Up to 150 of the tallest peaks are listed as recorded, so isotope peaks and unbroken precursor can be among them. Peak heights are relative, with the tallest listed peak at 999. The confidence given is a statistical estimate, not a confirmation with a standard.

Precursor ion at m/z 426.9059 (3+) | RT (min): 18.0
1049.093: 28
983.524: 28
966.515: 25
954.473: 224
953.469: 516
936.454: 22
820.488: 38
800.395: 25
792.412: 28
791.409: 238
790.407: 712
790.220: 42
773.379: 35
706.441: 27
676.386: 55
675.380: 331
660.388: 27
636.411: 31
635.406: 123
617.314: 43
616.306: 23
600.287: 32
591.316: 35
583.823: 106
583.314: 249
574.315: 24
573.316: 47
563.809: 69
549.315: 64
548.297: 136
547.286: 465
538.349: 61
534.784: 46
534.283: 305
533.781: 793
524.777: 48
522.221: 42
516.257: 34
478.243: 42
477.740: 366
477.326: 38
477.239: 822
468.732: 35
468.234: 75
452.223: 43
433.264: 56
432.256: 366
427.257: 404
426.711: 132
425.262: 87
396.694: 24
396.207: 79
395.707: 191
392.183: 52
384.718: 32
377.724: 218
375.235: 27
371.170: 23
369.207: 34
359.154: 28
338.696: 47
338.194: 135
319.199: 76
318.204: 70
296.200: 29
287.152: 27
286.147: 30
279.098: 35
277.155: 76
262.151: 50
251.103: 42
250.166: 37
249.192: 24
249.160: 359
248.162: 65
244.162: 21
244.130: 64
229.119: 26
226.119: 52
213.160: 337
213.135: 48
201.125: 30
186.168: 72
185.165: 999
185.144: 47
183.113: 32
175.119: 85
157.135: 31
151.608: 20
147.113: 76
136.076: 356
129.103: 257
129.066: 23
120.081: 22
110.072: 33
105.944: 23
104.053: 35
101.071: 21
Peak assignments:
mz,ion
185.165,a2
477.239,y8^2+
533.781,y9^2+
790.407,y7
953.469,y8
547.286,y5
432.256,y4
477.740,y8^2+ isotope
249.160,int(IY-CO)
136.076,immonium Y
213.160,b2
675.380,y6
534.283,y9^2+ isotope
583.314,y10^2+
791.409,y7 isotope
954.473,y8 isotope
395.707,y7^2+
338.194,y6^2+
175.119,y1
396.207,y7^2+ isotope
277.155,int(IY)
468.234,y8-H2O^2+
186.168,a2 isotope
244.130,int(DK)
676.386,y6 isotope
392.183,int(IYD)
262.151,y2
524.777,y9-H2O^2+
338.696,y6^2+ isotope
534.784,y9^2+ 2nd isotope
251.103,int(YD-CO)
522.221,int(YDKD)
478.243,y8^2+ 2nd isotope
250.166,int(IY-CO) isotope
773.379,y7-NH3
279.098,int(YD)
468.732,y8-H2O^2+ isotope
183.113,int(IS-H2O)
201.125,int(IS)
792.412,y7 2nd isotope
359.154,int(DKD)
375.235,y3
Leading candidate: IVIYDKDGISR
P(correct): 0.99
Molecular formula: C57H95N15O18 | Monoisotopic mass: 1277.6980 Da | Species: Methanococcus maripaludis

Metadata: The study's record names Nitratidesulfovibrio vulgaris str. Hildenborough and Methanococcus maripaludis S2. Conditions of this sample: treatment: monoculture; material: whole cells; medium: CCMA medium, anaerobic, 37 °C; time: stationary phase. Digestion protease: trypsin. Fragment spectra were generated by HCD and measured on Orbitrap Exploris 480.